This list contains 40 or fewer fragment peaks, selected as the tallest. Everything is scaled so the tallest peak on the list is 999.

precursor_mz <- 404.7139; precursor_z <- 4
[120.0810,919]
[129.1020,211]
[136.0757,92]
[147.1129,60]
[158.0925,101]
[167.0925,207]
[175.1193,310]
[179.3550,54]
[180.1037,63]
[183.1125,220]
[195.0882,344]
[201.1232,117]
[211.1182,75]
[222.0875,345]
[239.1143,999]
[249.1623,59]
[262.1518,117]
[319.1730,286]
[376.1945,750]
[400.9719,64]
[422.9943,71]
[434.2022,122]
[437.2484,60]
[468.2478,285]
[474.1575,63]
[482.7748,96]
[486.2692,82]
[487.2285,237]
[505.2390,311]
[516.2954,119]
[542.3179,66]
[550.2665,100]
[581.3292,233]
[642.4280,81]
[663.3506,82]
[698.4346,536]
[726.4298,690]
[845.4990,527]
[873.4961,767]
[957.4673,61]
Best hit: THPYVRPLFEGGSR, probability 99%
Theoretical neutral mass: 1614.8267 Da | Precursor mass error: -0.1 ppm | Share of listed intensity explained: 51% | Bond coverage: 7 of 13 | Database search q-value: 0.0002 | From protein: Electron transfer flavoprotein-ubiquinone oxidoreductase (LOC113499859, A0A7E5W6J5) | Protein's organism: Trichoplusia ni | Observed mass: 1614.826 Da | Stretches of unproven order: T1-H2, P3-L8
Fragment assignments:
mz,ion
239.1143,b2
120.0810,imm F
376.1945,y4
726.4298,int PYVRPL
505.2390,y5
175.1193,y1
319.1730,y3
487.2285,y5-H2O
516.2954,int PYVR
262.1518,y2
158.0925,y1-NH3
482.7748,b8^2
136.0757,imm Y
211.1182,a2

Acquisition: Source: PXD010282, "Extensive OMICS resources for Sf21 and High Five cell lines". The study covers Spodoptera frugiperda and Trichoplusia ni. Conditions of this sample: strain: High Five; material: cells; extract: tryptic peptides, high pH reversed-phase prefractionated; method: MaxQuant Andromeda peak list, HCD FTMS. Proteolytic enzyme: trypsin. Fragments with a clear isotope pattern were recalculated as singly charged ions.